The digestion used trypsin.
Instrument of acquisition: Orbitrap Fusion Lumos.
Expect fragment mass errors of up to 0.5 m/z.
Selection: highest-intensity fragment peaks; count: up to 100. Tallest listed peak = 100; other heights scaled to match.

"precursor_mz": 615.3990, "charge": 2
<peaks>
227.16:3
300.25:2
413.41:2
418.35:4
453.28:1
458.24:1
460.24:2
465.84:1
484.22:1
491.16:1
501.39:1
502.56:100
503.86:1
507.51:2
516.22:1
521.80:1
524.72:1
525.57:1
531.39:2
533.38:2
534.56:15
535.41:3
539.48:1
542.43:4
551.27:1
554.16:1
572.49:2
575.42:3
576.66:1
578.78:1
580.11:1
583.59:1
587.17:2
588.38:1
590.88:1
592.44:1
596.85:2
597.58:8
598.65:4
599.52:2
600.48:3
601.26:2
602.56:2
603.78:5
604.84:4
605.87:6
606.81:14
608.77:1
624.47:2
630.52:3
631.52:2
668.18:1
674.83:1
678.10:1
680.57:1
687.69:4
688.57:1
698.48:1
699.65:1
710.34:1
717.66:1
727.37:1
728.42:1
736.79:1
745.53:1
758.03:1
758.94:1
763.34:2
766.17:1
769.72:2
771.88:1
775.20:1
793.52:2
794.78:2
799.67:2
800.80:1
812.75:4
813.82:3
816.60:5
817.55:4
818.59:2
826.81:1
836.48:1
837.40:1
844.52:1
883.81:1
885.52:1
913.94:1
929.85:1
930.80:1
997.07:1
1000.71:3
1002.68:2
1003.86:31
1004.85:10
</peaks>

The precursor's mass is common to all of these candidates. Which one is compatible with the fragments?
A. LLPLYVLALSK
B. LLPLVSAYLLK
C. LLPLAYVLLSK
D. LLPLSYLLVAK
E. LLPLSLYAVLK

A (LLPLYVLALSK).

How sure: secure, 99%
Fragment annotation:
b2	227.16
y4	418.35
y9^2	502.56
a5	572.49
b5	600.48
parent-H2O^2	606.81
y6	630.52
y7	793.52
b7	812.75
y9	1003.86
y9 iso1	1004.85